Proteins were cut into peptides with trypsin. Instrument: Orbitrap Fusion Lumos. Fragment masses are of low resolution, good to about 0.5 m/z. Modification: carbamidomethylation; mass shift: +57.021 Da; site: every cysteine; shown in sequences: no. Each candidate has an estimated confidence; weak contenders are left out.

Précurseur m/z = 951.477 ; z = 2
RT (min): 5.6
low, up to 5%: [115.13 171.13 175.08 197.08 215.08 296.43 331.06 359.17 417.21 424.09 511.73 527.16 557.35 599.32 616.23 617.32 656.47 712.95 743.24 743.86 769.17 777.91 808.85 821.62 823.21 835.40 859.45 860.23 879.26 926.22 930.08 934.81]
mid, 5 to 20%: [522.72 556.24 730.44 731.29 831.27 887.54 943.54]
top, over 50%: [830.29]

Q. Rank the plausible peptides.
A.
  KDVGRPNFEEGGPTSVGR (confidence 99%)

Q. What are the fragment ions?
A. 175.08 is y1 | 215.08 is y2-NH3 | 331.06 is y3 | 556.24 is b5 | 557.35 is b5 M+1 | 599.32 is y6-NH3 | 616.23 is y6 | 730.44 is y8 | 830.29 is y16^2+ | 859.45 is y9 | 887.54 is y17^2+